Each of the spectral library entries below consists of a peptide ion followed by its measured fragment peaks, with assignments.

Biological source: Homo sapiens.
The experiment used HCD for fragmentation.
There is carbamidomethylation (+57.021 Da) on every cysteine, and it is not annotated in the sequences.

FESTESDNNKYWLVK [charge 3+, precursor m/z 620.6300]
(110.071 7)
(120.081 100) "imm F"
(127.087 5)
(129.102 28) "y1-H2O"
(130.065 4)
(130.086 13) "y1-NH3"
(136.075 28) "imm Y"
(147.112 23) "y1"
(155.081 5)
(159.091 10) "imm W"
(159.112 4)
(161.091 3) "internal ST-CO"
(171.076 6) "internal ST-H2O"
(173.092 6)
(186.091 9)
(189.086 4) "internal ST"
(218.149 3)
(226.118 4)
(227.102 5)
(244.165 3)
(246.180 11) "y2"
(249.124 39) "a2"
(249.160 14)
(277.119 13) "b2"
(277.154 4)
(300.116 4)
(359.264 4) "y3"
(414.235 6)
(414.736 7)
(502.298 5)
(545.344 4) "y4"
(601.370 6)
(633.828 5) "y10^2"
(708.407 4) "y5"
(720.370 3)
(730.418 3)
(792.387 8) "y13^2"
(884.484 4)
(885.487 4)
(963.465 4)
Probability correct: 0.99

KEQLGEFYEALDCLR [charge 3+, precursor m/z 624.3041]
(119.049 6)
(120.081 50) "imm F"
(129.102 12)
(136.076 100) "imm Y"
(144.081 5)
(157.133 8) "internal AL-CO"
(175.119 17) "y1"
(185.128 3) "internal AL"
(187.071 7) "internal GE"
(240.134 4) "b2-H2O"
(258.145 3) "b2"
(265.118 5) "internal YE-CO"
(276.062 3) "internal DC"
(283.144 9) "internal FY-CO"
(288.203 6) "y2"
(293.113 10) "internal YE"
(300.155 4) "internal LGE"
(311.138 4) "internal FY"
(334.139 3) "internal GEF"
(338.675 3) "y5^2"
(386.203 3) "b3"
(411.185 3)
(431.206 3) "y3-NH3"
(448.233 33) "y3"
(499.289 4) "b4"
(563.260 52) "y4"
(667.342 3) "b6-H2O"
(676.344 36) "y5"
(685.351 17) "b6"
(747.381 44) "y6"
(804.422 4) "a7"
(814.408 5) "b7-H2O"
(815.401 4)
(832.419 26) "b7"
(858.413 8) "y7-H2O"
(876.423 23) "y7"
(995.481 9) "b8"
(1039.486 6) "y8"
(1124.525 5) "b9"
(1195.561 4) "b10"
Probability correct: 0.99

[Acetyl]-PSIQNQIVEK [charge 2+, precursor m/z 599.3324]
(129.103 31) "y1-H2O"
(130.087 27) "y1-NH3"
(147.114 51) "y1"
(167.083 61)
(199.109 53) "a2"
(227.104 54) "b2"
(240.136 21)
(243.111 21) "internal QN"
(258.147 65) "y2-H2O"
(276.158 58) "y2"
(280.168 55)
(315.043 15)
(354.145 14)
(356.197 16) "internal IQN"
(371.168 16) "internal QNQ"
(375.226 55) "y3"
(454.977 34)
(467.227 21)
(468.251 26) "b4"
(484.255 23) "internal IQNQ"
(488.311 26) "y4"
(566.294 14)
(569.323 36)
(582.294 13) "b5"
(589.262 16)
(589.768 19)
(616.366 15) "y5"
(650.332 13)
(693.328 19) "b6-NH3"
(710.356 43) "b6"
(730.414 77) "y6"
(806.418 14)
(823.435 24) "b7"
(840.464 14) "y7-H2O"
(841.448 51) "y7-NH3"
(858.474 79) "y7"
(880.404 18)
(971.559 80) "y8"
(1040.578 32) "y9-H2O"
(1100.604 100)
Probability correct: 0.99

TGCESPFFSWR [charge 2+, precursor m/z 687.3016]
(110.071 5)
(116.016 4)
(120.081 16) "imm F"
(129.102 10)
(131.081 7) "a2"
(133.043 66) "imm C(cam)"
(136.076 6)
(159.076 12) "b2"
(159.091 4) "imm W"
(175.119 18) "y1"
(176.103 10)
(199.071 11)
(200.139 5)
(201.032 4)
(210.087 5)
(218.059 11) "internal GC"
(219.149 4)
(228.097 14)
(245.128 6) "internal PF"
(262.085 8) "internal CE-CO"
(290.079 17) "internal CE"
(291.112 6) "a3"
(319.106 20) "b3"
(339.129 5)
(357.140 7)
(359.100 5) "internal CES-H2O"
(361.198 9) "y2"
(377.112 14) "internal CES"
(420.213 6) "y6^2"
(448.229 20) "y3"
(485.272 4)
(595.298 15) "y4"
(742.367 9) "y5"
(767.449 4)
(822.394 4) "y6-NH3"
(839.418 100) "y6"
(926.450 59) "y7"
(1037.479 8) "y8-H2O"
(1055.493 35) "y8"
(1215.524 6) "y9"
Probability correct: 0.99